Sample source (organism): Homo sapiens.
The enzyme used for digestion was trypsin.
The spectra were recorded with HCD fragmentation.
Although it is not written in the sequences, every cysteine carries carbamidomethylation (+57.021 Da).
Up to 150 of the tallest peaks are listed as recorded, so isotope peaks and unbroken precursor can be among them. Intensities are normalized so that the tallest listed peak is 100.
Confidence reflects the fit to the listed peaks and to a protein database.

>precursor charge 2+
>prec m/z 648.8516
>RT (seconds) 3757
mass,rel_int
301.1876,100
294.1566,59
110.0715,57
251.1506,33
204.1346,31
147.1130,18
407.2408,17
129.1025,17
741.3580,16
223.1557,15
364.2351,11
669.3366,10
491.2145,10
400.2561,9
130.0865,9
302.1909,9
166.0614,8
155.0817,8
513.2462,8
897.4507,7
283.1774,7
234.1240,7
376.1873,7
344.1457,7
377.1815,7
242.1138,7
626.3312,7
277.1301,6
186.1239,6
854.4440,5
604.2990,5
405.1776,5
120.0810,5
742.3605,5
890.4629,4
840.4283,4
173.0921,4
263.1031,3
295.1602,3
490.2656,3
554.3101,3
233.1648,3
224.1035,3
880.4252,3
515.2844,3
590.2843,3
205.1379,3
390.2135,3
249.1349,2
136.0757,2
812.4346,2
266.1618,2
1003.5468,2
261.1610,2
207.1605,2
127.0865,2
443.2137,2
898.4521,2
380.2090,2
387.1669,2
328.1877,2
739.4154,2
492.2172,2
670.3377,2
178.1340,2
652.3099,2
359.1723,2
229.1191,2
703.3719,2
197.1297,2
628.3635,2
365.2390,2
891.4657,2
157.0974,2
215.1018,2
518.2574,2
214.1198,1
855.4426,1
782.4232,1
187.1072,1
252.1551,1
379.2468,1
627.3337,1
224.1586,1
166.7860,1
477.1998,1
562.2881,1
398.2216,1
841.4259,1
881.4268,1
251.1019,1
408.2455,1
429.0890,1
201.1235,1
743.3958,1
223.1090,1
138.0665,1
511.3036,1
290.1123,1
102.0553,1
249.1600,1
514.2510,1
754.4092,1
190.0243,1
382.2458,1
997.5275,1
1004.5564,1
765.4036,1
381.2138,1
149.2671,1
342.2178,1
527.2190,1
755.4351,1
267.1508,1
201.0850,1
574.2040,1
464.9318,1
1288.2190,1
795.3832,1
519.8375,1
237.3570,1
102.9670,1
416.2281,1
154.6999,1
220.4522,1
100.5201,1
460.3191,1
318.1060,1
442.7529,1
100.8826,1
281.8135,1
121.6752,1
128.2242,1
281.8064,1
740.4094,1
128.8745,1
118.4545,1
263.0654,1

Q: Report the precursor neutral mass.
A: In daltons, 1295.689, from (m/z − 1.00728) × 2.

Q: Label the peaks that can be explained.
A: 147.1130 = y1 +K | 204.1346 = y2 +G | 301.1876 = y3 +P | 400.2561 = y4 +V | 515.2844 = y5 +D | 628.3635 = y6 +I | 743.3958 = y7 +D | 890.4629 = y8 +F | 1003.5468 = y9 +L | 157.0974 = b1 +[+43.0058]-I | 294.1566 = b2 +H | 407.2408 = b3 +L | 554.3101 = b4 +F | 669.3366 = b5 +D | 782.4232 = b6 +I | 897.4507 = b7 +D | 130.0865 = y1-NH3 | 186.1239 = y2-H2O | 187.1072 = y2-NH3 | 283.1774 = y3-H2O | 382.2458 = y4-H2O | 562.2881 = y10-NH3²⁺ | 129.1025 = a1 | 266.1618 = a2 | 379.2468 = a3 | 127.0865 = internal PG-CO | 155.0817 = internal PG | 197.1297 = internal VP | 201.1235 = internal DI-CO | 215.1018 = internal DV | 223.1557 = internal HL-CO | 229.1191 = internal DI | 233.1648 = internal LF-CO | 251.1506 = internal HL | 261.1610 = internal LF | 263.1031 = internal FD | 328.1877 = internal IDV | 344.1457 = internal DID | 376.1873 = internal LFD | 398.2216 = internal HLF | 443.2137 = internal DIDV | 491.2145 = internal FDID | 513.2462 = internal HLFD | 110.0715 = immonium H | 120.0810 = immonium F | 205.1379 = y2+i | 224.1586 = internal HL-CO+i | 252.1551 = internal HL+i | 295.1602 = b2+i | 302.1909 = y3+i | 408.2455 = b3+i | 492.2172 = internal FDID+i | 514.2510 = internal HLFD+i | 670.3377 = b5+i | 891.4657 = y8+i | 898.4521 = b7+i | 1004.5564 = y9+i

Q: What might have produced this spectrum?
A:
1. [+43.0058]-IHLFDIDVPGK	0.99

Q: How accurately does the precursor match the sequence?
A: Referenced to the computed m/z of 648.8510, the error is +1.0 ppm.

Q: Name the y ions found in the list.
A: y1, y2, y3, y4, y5, y6, y7, y8 and y9.